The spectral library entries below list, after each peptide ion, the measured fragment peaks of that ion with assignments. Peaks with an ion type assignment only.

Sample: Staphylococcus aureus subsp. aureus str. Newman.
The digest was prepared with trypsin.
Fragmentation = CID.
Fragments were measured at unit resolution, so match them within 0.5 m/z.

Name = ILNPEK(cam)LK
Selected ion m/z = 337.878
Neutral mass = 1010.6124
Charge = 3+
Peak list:
672.54 Th / 3 y5 iso1
671.50 Th / 15 y5
449.90 Th / 85 y7^2+
445.40 Th / 15 y3
393.35 Th / 100 y6^2+
284.19 Th / 18 b5^2+
227.16 Th / 18 b2
199.17 Th / 25 a2
Assignment confidence: good
Lower-ranked matches: ILNPE(cam)KLK | speculative